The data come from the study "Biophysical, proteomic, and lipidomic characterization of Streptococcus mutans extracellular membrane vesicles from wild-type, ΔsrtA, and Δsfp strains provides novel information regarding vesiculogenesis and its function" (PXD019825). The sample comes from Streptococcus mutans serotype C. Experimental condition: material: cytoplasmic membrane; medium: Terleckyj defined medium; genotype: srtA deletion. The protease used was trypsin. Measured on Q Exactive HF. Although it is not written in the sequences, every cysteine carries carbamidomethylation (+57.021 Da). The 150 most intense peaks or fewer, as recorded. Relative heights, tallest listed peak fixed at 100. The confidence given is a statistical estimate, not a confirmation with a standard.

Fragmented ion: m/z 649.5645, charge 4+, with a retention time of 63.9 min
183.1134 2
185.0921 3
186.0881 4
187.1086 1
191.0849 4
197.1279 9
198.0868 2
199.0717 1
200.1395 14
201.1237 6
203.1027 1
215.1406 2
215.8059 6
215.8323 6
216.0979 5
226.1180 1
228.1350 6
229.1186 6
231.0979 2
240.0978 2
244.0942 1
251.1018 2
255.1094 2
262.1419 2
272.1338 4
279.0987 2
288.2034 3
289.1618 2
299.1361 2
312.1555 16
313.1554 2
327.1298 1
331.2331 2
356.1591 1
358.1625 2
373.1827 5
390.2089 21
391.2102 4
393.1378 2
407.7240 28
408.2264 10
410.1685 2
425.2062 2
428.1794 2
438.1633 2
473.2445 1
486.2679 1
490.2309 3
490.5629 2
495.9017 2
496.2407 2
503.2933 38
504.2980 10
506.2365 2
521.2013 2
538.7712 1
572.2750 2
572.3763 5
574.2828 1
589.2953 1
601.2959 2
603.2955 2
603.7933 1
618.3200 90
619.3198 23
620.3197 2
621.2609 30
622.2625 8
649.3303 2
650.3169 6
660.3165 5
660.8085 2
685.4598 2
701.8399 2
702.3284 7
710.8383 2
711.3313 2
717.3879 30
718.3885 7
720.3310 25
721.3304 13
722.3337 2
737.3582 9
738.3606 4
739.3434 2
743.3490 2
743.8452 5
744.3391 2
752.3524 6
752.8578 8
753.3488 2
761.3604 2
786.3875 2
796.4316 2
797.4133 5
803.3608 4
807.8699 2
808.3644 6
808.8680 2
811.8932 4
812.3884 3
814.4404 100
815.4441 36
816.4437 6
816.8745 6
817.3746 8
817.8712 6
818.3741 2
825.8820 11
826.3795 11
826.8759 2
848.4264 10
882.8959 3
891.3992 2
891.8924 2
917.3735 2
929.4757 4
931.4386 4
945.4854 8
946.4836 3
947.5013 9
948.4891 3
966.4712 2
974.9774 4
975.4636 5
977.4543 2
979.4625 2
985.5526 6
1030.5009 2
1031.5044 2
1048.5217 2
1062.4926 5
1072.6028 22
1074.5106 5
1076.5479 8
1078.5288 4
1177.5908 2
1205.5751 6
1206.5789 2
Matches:
#1 SFRDDVKVEENTTEMPVDITNR: very high
Chemical formula: C108H175N31O41S
Theoretical neutral mass: 2594.2282 Da
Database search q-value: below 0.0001
From protein: Bifunctional protein PyrR (pyrR, Q8DUP7)
Residues: 70-91
Species: Streptococcus mutans
Order taken from the database: S1-D4, N21-R22
Labelled peaks: y(2)+ (289.1618), y(3)+ (390.2089), y(4)+ (503.2933), y(5)+ (618.3200), y(6)+ (717.3879), y(7)+ (814.4404), y(7)++ (407.7240), y(8)+ (945.4854), y(8)++ (473.2445), b(4)+ (506.2365), b(5)+ (621.2609), b(6)+ (720.3310), b(7)+ (848.4264), b(8)+ (947.5013), b(9)++ (538.7712), b(10)+ (1205.5751), b(10)++ (603.2955), b(11)++ (660.3165), b(12)++ (710.8383), b(13)++ (761.3604), b(14)++ (825.8820), b(15)++ (891.3992), y(2)-NH3+ (272.1338), y(3)-NH3+ (373.1827), y(4)-NH3+ (486.2679), y(5)-NH3+ (601.2959), y(7)-H2O+ (796.4316), y(7)-NH3+ (797.4133), b(8)-H2O+ (929.4757), b(12)-H2O++ (701.8399), b(13)-H2O++ (752.3524), b(14)-H2O++ (816.8745), b(14)-NH3++ (817.3746), b(15)-NH3++ (882.8959), a(10)+ (1177.5908), internal-TT-H2O (185.0921), internal-PV (197.1279), internal-NT-H2O (198.0868), internal-VE-CO (201.1237), internal-TT (203.1027), internal-IT (215.1406), internal-NT (216.0979), internal-VE (229.1186), internal-TE (231.0979), internal-EN (244.0942), internal-PVD (312.1555), internal-VEE (358.1625), internal-PVD isotope (313.1554), y(3)+ isotope (391.2102), y(7)++ isotope (408.2264), y(4)+ isotope (504.2980), b(10)++ isotope (603.7933), y(5)+ isotope (619.3198), y(5)+ 2nd isotope (620.3197), b(5)+ isotope (622.2625), y(6)+ isotope (718.3885), b(6)+ isotope (721.3304), b(6)+ 2nd isotope (722.3337), b(13)-H2O++ isotope (752.8578), y(7)+ isotope (815.4441), y(7)+ 2nd isotope (816.4437), b(14)-NH3++ isotope (817.8712), b(14)-NH3++ 2nd isotope (818.3741), b(14)++ isotope (826.3795), b(14)++ 2nd isotope (826.8759), y(8)+ isotope (946.4836), b(10)+ isotope (1206.5789)